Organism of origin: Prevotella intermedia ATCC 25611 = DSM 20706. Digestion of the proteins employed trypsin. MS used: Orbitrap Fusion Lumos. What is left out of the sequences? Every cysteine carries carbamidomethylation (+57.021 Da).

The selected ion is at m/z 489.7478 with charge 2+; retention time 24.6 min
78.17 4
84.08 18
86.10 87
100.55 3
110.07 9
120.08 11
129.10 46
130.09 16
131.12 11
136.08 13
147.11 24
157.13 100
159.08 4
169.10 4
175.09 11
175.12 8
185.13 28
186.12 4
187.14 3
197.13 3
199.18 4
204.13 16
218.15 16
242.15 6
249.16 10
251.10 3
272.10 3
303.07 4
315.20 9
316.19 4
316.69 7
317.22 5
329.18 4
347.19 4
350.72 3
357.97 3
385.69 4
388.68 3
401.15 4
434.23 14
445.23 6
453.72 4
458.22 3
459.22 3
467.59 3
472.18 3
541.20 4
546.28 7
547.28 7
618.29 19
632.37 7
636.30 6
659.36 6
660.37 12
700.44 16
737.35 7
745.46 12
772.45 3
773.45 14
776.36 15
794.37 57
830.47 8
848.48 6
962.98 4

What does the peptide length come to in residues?
Residues: 9.

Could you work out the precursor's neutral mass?
977.481 Da, where the mass equals 2 times (m/z − 1.00728).

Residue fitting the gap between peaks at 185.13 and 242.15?
It works out to 57.02, which fits glycine (G) (residue mass 57.02).

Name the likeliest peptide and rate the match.
ALGTW(ox)SEAK
Probability correct: 0.90

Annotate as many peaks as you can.
147.11 y1 +K
218.15 y2 +A
347.19 y3 +E
434.23 y4 +S
636.30 y5 +W(ox)
737.35 y6 +T
794.37 y7 +G
185.13 b2 +AL
242.15 b3 +G
129.10 y1-H2O
130.09 y1-NH3
329.18 y3-H2O
618.29 y5-H2O
776.36 y7-H2O
388.68 y7-H2O²⁺
445.23 y8-H2O²⁺
157.13 a2
159.08 int GT
84.08 imm K-NH3
86.10 imm L/I

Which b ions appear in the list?
b2 and b3.